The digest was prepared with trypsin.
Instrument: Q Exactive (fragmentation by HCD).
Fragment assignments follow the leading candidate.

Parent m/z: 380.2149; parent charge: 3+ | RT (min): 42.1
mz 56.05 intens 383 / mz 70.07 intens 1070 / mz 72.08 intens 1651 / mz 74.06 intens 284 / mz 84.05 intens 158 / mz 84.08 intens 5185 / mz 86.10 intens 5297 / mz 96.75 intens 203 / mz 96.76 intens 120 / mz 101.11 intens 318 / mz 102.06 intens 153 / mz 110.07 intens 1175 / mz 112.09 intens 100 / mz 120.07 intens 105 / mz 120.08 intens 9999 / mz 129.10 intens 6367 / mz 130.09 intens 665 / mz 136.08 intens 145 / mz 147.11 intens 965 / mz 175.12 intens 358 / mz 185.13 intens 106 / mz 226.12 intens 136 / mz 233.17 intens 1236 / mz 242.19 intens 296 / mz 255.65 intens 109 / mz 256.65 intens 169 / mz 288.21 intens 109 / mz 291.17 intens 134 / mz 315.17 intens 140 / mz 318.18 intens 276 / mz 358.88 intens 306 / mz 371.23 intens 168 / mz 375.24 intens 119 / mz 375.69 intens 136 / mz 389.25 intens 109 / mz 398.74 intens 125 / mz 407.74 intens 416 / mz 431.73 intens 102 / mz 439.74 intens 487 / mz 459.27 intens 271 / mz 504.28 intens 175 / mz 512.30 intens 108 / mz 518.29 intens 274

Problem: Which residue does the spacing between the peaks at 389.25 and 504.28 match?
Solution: Observed 115.03, residue mass 115.03, matched to aspartate (D).

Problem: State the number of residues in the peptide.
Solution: Residue count: 9.

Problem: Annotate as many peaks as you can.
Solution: 72.08 -> imm V | 74.06 -> y1^2+ | 84.08 -> imm K-17 | 86.10 -> imm L/I | 101.11 -> imm K | 120.08 -> imm F | 129.10 -> y1-18 | 130.09 -> y1-17 | 147.11 -> y1 | 233.17 -> a2 | 242.19 -> int LK | 318.18 -> y5^2+ | 358.88 -> prec-64^3+ | 375.69 -> b6^2+ | 389.25 -> b3 | 407.74 -> y7-64^2+ | 439.74 -> y7^2+ | 504.28 -> b4

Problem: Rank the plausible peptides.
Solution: FLKDVM(+15.99)NKK
ID confidence: 95%

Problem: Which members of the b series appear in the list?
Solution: b3, b4 and b6.

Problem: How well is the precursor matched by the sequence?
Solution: Calculated m/z: 380.2145; error: +1.1 ppm.